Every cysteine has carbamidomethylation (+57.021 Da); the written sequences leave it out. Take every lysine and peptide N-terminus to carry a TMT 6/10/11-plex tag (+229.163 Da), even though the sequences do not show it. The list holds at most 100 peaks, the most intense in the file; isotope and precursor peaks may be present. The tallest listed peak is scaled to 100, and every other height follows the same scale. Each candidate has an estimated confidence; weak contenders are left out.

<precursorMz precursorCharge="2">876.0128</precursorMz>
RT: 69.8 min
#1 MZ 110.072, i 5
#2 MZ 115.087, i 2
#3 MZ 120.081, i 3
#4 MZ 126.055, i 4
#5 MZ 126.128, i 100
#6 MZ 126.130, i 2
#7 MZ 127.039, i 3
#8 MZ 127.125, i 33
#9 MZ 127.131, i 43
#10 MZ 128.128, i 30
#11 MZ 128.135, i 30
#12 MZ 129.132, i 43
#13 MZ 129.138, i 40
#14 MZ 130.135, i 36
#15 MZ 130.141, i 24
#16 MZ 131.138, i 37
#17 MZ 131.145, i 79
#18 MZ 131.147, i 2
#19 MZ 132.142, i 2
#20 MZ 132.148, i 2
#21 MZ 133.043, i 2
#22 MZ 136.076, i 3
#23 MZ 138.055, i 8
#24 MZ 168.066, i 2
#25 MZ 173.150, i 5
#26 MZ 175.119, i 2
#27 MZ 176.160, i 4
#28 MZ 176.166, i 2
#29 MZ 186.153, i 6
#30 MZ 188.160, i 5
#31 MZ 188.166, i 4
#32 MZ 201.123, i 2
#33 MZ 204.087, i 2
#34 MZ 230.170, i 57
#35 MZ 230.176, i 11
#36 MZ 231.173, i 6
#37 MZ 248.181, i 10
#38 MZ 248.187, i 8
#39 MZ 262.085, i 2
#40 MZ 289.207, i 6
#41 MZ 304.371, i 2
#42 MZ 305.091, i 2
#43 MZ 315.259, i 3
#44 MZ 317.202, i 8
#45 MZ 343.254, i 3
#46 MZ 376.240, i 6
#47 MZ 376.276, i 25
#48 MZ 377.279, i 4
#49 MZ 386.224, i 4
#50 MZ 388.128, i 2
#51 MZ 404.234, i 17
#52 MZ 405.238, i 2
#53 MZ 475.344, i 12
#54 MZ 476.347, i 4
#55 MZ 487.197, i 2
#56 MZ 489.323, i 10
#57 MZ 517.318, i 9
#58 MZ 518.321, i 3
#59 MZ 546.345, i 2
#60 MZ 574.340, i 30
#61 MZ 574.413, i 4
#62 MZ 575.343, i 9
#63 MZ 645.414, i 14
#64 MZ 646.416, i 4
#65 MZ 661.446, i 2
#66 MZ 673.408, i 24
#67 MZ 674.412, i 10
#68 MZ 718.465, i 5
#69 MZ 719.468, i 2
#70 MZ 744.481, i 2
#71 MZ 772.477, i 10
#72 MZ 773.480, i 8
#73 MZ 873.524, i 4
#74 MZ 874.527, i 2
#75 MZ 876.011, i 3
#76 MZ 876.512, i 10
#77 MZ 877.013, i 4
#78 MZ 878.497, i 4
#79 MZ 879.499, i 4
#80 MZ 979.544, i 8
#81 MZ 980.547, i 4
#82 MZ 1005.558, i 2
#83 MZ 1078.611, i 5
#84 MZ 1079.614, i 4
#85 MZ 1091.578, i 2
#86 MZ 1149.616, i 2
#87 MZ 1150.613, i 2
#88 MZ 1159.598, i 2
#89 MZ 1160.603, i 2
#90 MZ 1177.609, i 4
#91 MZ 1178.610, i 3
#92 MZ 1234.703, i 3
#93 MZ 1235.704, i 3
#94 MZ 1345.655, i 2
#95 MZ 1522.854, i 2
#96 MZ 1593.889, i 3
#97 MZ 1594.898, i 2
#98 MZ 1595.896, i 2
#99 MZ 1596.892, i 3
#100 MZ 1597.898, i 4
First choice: SSLGVVTCGSVVK (0.99)
Modifications: only the fixed ones; Molecular formula: C70[13C]8H137N17[15N]2O23S; Theoretical neutral mass: 1750.0065 Da; Error: +2.6 ppm; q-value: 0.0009; Species: Homo sapiens; Order not shown by the fragments: none
Peak annotations: reporter (126.128), reporter (126.130), reporter (127.125), reporter (127.131), reporter (128.128), reporter (128.135), reporter (129.132), reporter (129.138), reporter (130.135), reporter (130.141), reporter (131.138), reporter (131.145), reporter (131.147), reporter iso1 (132.142), reporter iso1 (132.148), imm C(cam) (133.043), internal SL (201.123), tag ion (230.170), tag ion iso1 (231.173), internal TC (262.085), a_1 (289.207), internal CGS (305.091), b_1 (317.202), a_2 (376.240), y_1 (376.276), y_1 iso1 (377.279), b_2-H2O (386.224), b_2 (404.234), b_2 iso1 (405.238), y_2 (475.344), y_2 iso1 (476.347), a_3 (489.323), b_3 (517.318), b_3 iso1 (518.321), a_4 (546.345), b_4 (574.340), y_3 (574.413), b_4 iso1 (575.343), a_5 (645.414), a_5 iso1 (646.416), y_4 (661.446), b_5 (673.408), b_5 iso1 (674.412), y_5 (718.465), y_5 iso1 (719.468), a_6 (744.481), b_6 (772.477), b_6 iso1 (773.480), b_7 (873.524), b_7 iso1 (874.527), p²⁺ (876.011), y_6 (878.497), y_6 iso1 (879.499), y_7 (979.544), y_7 iso1 (980.547), y_8 (1078.611), y_8 iso1 (1079.614), a_10 (1149.616), a_10 iso1 (1150.613), b_10-H2O (1159.598), b_10-H2O iso1 (1160.603), b_10 (1177.609), b_10 iso1 (1178.610), y_10 (1234.703), y_10 iso1 (1235.704)

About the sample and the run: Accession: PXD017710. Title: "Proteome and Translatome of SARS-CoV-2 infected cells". organism=Homo sapiens. Experimental condition: run type: fraction series; material: cells; fraction: 6. The protease here was trypsin. Instrument: Q Exactive HF (fragmentation by HCD).